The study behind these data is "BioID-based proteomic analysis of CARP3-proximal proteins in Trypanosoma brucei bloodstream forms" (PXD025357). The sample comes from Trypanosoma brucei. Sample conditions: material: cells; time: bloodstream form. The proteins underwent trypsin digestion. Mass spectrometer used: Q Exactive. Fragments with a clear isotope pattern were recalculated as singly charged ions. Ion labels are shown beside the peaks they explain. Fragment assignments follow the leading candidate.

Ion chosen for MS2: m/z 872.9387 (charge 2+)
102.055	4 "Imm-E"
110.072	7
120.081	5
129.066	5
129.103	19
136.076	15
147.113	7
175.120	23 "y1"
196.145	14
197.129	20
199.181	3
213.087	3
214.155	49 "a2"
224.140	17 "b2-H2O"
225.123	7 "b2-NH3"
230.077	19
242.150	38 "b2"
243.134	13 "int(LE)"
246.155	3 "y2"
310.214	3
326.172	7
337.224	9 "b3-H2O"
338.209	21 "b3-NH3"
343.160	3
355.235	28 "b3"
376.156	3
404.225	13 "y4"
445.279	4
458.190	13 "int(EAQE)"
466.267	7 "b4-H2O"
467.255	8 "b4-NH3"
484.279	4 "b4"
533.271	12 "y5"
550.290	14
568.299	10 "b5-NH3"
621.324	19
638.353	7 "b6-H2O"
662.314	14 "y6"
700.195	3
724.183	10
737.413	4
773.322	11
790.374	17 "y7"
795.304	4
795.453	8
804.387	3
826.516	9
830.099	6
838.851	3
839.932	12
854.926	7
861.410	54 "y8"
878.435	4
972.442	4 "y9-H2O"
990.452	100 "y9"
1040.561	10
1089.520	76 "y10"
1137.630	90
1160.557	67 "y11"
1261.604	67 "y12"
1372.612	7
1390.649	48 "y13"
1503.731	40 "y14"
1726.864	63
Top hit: QLLETAVEAQEESAAR 99%
Elemental formula: C72H121N21O29; Calculated monoisotopic mass: 1743.8639 Da; From protein: Intraflagellar transport protein 43 (30M24.315, Q586Q5); Protein positions: 189-204; Protein's organism: Trypanosoma brucei; Measured neutral mass: 1743.863 Da; Order taken from the database: Q1-L2, S13-A14